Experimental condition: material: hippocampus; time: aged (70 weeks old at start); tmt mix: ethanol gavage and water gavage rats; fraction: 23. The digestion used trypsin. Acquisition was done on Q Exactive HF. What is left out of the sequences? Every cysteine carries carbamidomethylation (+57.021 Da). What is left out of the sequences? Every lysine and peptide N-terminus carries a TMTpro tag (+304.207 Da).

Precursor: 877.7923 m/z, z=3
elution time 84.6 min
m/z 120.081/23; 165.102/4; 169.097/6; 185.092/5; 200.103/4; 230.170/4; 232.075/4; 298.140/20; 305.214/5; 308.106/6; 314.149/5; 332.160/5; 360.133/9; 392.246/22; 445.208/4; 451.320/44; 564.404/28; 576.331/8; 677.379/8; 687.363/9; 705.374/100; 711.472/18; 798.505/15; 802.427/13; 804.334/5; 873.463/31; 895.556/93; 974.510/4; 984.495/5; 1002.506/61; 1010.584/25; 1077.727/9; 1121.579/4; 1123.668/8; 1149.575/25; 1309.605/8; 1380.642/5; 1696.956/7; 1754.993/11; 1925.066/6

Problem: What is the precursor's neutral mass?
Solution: It comes to 2630.355 Da, via (m/z − 1.00728) × 3.

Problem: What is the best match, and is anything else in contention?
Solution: SPSEPAEFCAQLDPSFIK
Assignment confidence: 0.99

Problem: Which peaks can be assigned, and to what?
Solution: {"y1": 451.320, "y2": 564.404, "y3": 711.472, "y4": 798.505, "y5": 895.556, "y6": 1010.584, "y7": 1123.668, "b1": 392.246, "b3": 576.331, "b4": 705.374, "b5": 802.427, "b6": 873.463, "b7": 1002.506, "b8": 1149.575, "b9": 1309.605, "b10": 1380.642, "b4-H2O": 687.363, "b7-H2O": 984.495, "a4": 677.379, "a7": 974.510, "a8": 1121.579, "PA internal": 169.097, "PS internal": 185.092, "AQ internal": 200.103, "CA internal": 232.075, "EPA internal": 298.140, "FC internal": 308.106, "PSF-H2O internal": 314.149, "PSF internal": 332.160, "CAQ internal": 360.133, "PAEF internal": 445.208, "imm(F)": 120.081, "intact tag": 305.214}

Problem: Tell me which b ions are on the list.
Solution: b1, b3, b4, b5, b6, b7, b8, b9 and b10.

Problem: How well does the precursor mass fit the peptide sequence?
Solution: The theoretical m/z is 877.7922, which gives an error of +0.1 ppm.